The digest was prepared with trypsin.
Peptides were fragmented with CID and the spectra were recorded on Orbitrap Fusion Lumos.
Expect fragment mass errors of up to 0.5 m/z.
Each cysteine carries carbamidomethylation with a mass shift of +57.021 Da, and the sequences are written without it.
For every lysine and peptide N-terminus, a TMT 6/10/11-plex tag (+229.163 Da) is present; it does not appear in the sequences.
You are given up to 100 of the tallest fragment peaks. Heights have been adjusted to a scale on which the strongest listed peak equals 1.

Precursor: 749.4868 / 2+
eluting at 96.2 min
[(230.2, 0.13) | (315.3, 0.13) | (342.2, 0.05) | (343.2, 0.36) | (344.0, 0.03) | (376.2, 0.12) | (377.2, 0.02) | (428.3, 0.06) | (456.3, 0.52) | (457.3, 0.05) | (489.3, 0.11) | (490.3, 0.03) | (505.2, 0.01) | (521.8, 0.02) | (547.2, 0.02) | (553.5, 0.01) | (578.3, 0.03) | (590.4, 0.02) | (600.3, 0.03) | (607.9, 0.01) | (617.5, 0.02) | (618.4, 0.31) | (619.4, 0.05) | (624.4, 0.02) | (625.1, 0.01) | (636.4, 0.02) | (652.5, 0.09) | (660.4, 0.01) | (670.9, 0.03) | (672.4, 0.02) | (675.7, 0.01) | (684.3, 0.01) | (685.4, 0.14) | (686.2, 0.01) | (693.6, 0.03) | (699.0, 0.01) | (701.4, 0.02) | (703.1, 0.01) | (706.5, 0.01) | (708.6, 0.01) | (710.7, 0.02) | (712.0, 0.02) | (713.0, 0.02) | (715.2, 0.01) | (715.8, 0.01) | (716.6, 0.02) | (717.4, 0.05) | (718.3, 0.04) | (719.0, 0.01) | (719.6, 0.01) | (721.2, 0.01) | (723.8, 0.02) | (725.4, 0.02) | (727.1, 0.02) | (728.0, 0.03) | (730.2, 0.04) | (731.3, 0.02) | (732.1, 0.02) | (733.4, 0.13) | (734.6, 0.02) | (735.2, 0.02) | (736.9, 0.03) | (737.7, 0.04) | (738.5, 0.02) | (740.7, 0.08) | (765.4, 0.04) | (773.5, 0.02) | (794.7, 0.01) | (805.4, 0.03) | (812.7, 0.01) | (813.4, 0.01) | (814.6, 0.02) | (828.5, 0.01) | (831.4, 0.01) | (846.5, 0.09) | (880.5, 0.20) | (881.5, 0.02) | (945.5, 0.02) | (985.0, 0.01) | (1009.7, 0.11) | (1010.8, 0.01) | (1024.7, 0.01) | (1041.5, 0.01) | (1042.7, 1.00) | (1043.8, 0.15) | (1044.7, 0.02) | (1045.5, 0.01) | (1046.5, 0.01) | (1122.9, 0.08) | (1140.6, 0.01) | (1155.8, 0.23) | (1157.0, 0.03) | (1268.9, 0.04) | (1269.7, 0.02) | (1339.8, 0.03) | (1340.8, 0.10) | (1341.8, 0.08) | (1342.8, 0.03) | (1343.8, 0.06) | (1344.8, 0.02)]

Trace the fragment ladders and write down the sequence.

Precursor m/z 749.4868, charge 2+, neutral mass 1496.959 Da.

The y series goes from the C-terminus, and its starting value is water plus a proton (19.018):
y1 376.2: +357.2 = K(+229.16)
y2 489.3: +113.1 = L/I
y3 618.4: +129.1 = E
y4 733.4: +115.0 = D
y5 846.5: +113.1 = L/I
y6 945.5: +99.0 = V
y7 1042.7: +97.2 = P
y8 1155.8: +113.1 = L/I
Spacing between the final y ion and MH+: 342.2 = L/I with the terminal +229.16

b series | from N-terminus | start H+ (1.007):
b1 343.2: +342.2 = L/I with the terminal +229.16
b2 456.3: +113.1 = L/I
b4 652.5: +196.2 = a gap that could be P + V
b6 880.5: +228.0 = a gap that could be D + L/I, or E + V, or M + P, or N + N
b7 1009.7: +129.2 = E
b8 1122.9: +113.2 = L/I
From the last b ion to the whole peptide (MH+, less water): 357.1 = K(+229.16)

So the match is IIPVLDEIK, and its mass works out to 1496.958 Da. These steps cannot tell L from I.

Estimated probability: 99%
Fragment matches:
1042.7 → y7
456.3 → b2
343.2 → b1
618.4 → y3
1155.8 → y8
880.5 → b6
1043.8 → y7 isotope
733.4 → y4
315.3 → a1
376.2 → y1
489.3 → y2
1009.7 → b7
846.5 → y5
652.5 → b4
1122.9 → b8
740.7 → precursor-H2O++
428.3 → a2
619.4 → y3 isotope
457.3 → b2 isotope
578.3 → y8++
1157.0 → y8 isotope
490.3 → y2 isotope
521.8 → y7++
945.5 → y6
881.5 → b6 isotope
377.2 → y1 isotope
734.6 → y4 isotope
1010.8 → b7 isotope